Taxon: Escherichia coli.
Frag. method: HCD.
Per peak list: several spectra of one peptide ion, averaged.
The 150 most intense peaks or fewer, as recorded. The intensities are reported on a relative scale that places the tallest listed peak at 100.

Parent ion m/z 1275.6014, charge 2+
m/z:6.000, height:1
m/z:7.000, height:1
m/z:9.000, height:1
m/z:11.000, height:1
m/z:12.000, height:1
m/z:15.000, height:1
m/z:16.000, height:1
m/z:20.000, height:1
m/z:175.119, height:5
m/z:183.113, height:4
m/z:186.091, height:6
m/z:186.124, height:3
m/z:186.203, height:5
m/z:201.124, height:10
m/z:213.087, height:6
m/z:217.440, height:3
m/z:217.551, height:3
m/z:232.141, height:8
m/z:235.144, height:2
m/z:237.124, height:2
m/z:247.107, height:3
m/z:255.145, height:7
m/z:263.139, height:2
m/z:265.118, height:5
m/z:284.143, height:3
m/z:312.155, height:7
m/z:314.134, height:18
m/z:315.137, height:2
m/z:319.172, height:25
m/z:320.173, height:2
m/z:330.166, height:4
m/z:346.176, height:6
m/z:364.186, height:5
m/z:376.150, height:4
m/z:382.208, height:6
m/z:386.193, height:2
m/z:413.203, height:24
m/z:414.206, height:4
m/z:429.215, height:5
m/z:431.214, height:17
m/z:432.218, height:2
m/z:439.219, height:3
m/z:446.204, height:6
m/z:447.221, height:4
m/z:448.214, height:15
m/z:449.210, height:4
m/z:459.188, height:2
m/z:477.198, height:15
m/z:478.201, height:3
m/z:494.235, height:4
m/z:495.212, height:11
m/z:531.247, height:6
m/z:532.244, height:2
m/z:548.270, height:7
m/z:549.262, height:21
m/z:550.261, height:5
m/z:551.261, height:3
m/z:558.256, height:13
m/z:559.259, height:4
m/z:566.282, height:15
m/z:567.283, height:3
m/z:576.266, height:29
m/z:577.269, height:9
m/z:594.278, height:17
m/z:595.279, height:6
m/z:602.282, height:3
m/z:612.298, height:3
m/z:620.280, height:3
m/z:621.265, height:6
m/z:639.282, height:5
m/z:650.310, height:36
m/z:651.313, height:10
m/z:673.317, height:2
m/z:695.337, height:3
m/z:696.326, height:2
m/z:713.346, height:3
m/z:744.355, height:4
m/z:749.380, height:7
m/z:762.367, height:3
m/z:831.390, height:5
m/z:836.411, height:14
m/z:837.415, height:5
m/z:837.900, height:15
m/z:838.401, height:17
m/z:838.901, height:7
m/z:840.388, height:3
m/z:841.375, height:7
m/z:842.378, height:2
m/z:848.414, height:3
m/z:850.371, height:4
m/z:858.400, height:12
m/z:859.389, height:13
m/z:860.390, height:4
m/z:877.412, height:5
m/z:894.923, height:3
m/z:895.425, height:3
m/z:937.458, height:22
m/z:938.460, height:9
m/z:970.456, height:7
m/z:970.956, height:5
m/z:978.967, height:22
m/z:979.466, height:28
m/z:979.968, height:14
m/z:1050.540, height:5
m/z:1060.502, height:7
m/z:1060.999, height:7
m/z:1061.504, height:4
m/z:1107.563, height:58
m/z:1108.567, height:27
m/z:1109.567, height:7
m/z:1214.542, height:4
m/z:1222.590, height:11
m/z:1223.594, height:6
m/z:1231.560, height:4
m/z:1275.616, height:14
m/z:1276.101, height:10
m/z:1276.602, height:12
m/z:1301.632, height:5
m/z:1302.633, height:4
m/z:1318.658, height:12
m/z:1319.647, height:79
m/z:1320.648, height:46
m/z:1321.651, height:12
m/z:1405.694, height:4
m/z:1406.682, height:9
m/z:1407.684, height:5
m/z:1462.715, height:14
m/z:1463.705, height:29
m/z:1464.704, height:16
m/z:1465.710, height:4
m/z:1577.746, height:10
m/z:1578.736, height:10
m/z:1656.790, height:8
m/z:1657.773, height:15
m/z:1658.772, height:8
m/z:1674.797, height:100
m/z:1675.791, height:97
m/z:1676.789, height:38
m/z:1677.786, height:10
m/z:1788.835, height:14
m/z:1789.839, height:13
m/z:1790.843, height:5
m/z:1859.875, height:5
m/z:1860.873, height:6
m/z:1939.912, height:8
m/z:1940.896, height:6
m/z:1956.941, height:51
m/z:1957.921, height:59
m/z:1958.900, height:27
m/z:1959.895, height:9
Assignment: VTETYPANPNGSPN[+0.9840]GITSVTTESGR (99%)
Modified residues: deamidation on N14
Chemical formula: C106H168N30O43
Share of listed intensity explained: 87%
Cleavages seen: 23 of 24
Ion assignments:
y1: 175.119
b2-H2O: 183.113
internal AN: 186.091
b2: 201.124
internal PN[+0.9840]: 213.087
y2: 232.141
internal TY-CO: 237.124
internal TY-H2O: 247.107
internal TY: 265.118
b3-H2O: 312.155
y3: 319.172
y3 iso1: 320.173
b3: 330.166
b4-H2O: 413.203
b4-H2O iso1: 414.206
b4: 431.214
b4 iso1: 432.218
internal YPAN: 446.204
y4: 448.214
y4 iso1: 449.210
internal PANPN: 494.235
internal TETY: 495.212
y5-H2O: 531.247
y5-H2O iso1: 532.244
y5: 549.262
y5 iso1: 550.261
internal PANPNG: 551.261
a5: 566.282
a5 iso1: 567.283
b5-H2O: 576.266
b5-H2O iso1: 577.269
b5: 594.278
b5 iso1: 595.279
y6: 650.310
y6 iso1: 651.313
b6-H2O: 673.317
b7-H2O: 744.355
y7: 749.380
b7: 762.367
y8: 836.411
y8 iso1: 837.415
y17++: 837.900
y17++ iso1: 838.401
y17++ iso2: 838.901
b8-H2O: 858.400
b8-NH3: 859.389
b8-NH3 iso1: 860.390
y18++: 894.923
y18++ iso1: 895.425
y9: 937.458
y9 iso1: 938.460
y20-NH3++: 970.456
y20-NH3++ iso1: 970.956
y20++: 978.967
y20++ iso1: 979.466
y20++ iso2: 979.968
y10: 1050.540
y21++: 1060.502
y21++ iso1: 1060.999
y21++ iso2: 1061.504
y11: 1107.563
y11 iso1: 1108.567
y11 iso2: 1109.567
b12-NH3: 1214.542
y12: 1222.590
y12 iso1: 1223.594
b12: 1231.560
precursor++: 1275.616
precursor++ iso1: 1276.101
precursor++ iso2: 1276.602
y13-H2O: 1301.632
y13-H2O iso1: 1302.633
y13: 1319.647
y13 iso1: 1320.648
y13 iso2: 1321.651
y14: 1406.682
y14 iso1: 1407.684
y15: 1463.705
y15 iso1: 1464.704
y15 iso2: 1465.710
y16: 1577.746
y16 iso1: 1578.736
y17-H2O: 1656.790
y17-NH3: 1657.773
y17-NH3 iso1: 1658.772
y17: 1674.797
y17 iso1: 1675.791
y17 iso2: 1676.789
y17 iso3: 1677.786
y18: 1788.835
y18 iso1: 1789.839
y18 iso2: 1790.843
y19: 1859.875
y19 iso1: 1860.873
y20-NH3: 1939.912
y20-NH3 iso1: 1940.896
y20: 1956.941
y20 iso1: 1957.921
y20 iso2: 1958.900
y20 iso3: 1959.895